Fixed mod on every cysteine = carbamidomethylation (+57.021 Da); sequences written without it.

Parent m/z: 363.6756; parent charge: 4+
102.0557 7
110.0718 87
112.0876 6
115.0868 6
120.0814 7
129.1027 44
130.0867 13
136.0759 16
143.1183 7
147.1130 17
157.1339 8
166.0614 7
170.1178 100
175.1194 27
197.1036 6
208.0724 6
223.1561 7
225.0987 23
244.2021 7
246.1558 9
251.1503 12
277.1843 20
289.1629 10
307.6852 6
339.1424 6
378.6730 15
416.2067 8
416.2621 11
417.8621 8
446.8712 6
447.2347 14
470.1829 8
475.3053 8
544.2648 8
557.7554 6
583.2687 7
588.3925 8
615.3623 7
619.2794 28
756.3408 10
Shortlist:
- LSHNMLHGDGTNR, probability 99%
Mods: none
Chemical formula: C58H94N22O20S
Calculated mass: 1450.6735 Da
Backbone bonds with an ion: 9 of 12
From protein: Carnitine O-palmitoyltransferase 2, mitochondrial (CPT2, P23786)
Residues: 338-350
Observed mass: 1450.673 Da
Order not fixed by the main ion series: N4-M5, G8-D9, G10-T11
Matched peaks: imm. H = 110.0718 | y6 = 619.2794 | y1 = 175.1194 | y7^2 = 378.6730 | y4 = 447.2347 | y2 = 289.1629 | y7 = 756.3408 | y11^3 = 417.8621 | SHNM internal = 470.1829 | b5 = 583.2687 | SHN internal = 339.1424 | y12^3 = 446.8712 | y10^2 = 557.7554 | imm. R-NH3 = 112.0876

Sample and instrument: Sample species: Homo sapiens. Sample details: material: liver tissue; method: LC-MS/MS, Q Exactive HF. MS/MS fragmentation: HCD.